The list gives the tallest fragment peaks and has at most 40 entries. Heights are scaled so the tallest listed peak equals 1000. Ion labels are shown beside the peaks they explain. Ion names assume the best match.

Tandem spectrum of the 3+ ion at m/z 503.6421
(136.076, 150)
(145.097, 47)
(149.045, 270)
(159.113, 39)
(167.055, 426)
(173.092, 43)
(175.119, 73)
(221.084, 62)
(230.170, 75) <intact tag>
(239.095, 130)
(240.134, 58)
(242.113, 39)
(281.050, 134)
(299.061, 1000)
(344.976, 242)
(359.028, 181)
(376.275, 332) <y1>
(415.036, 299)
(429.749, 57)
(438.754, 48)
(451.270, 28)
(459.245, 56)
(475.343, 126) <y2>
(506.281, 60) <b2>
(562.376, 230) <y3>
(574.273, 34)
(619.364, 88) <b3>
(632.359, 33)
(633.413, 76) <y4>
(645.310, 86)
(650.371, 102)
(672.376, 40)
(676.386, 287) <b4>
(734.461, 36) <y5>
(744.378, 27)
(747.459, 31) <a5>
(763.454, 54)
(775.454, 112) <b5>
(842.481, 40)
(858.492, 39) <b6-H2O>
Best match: [+229.1629]-EFLGVTASVK[+229.1629] (confidence 0.99)
Mods: a TMT 6/10/11-plex tag on the N-terminus and a TMT 6/10/11-plex tag on K10 | Monoisotopic mass: 1507.9016 Da | Mass error: +1.9 ppm | Matched intensity: 28% | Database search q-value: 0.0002

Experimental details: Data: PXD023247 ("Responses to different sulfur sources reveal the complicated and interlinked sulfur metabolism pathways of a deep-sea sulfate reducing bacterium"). Sample organism: Oceanidesulfovibrio marinus. Recorded for this sample: run type: fraction series; strain: CS1; material: cells. Proteins were proteolysed with trypsin. Instrument used: Q Exactive Plus. Fragmentation used: HCD.